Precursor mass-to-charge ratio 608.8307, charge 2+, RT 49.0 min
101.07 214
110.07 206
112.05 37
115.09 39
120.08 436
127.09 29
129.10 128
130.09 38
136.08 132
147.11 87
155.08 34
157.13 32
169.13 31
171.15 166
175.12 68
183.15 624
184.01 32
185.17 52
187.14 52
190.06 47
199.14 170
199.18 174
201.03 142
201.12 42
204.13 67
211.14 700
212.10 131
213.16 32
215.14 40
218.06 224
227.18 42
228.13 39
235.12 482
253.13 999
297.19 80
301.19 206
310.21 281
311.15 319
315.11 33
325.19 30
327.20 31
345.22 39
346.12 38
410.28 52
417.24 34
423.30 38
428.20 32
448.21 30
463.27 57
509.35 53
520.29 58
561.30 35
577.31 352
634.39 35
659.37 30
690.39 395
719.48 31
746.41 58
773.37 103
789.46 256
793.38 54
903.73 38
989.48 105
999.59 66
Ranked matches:
- GC[Carbamidomethyl]PLVIGGPLPH (confidence 95%)
- GC[Carbamidomethyl]PLVLGGPLPH (confidence 5%)
Modifications: carbamidomethylation on C2; Molecular formula: C55H89N15O14S; Calculated monoisotopic mass: 1215.6434 Da; Intensity explained: 43%; Backbone bonds with an ion: 8 of 11; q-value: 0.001; Measured neutral mass: 1215.647 Da; Cleavage: one end was not made by the enzyme
Annotated peaks for the first candidate: 253.13 y2, 463.27 y4, 520.29 y5, 577.31 y6, 690.39 y7, 789.46 y8, 999.59 y10, 218.06 b2, 315.11 b3, 428.20 b4, 235.12 y2-H2O, 190.06 a2, 212.10 internal GGP, 228.13 internal IGG, 310.21 internal PLV, 327.20 internal VIGG, 423.30 internal PLVI, 110.07 imm H

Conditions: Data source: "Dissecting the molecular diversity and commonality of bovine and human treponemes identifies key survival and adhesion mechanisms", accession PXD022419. Sample details: organism: Treponema pedis; material: cell pellet. The protein sample was treated with trypsin for digestion. Which instrument? Q Exactive.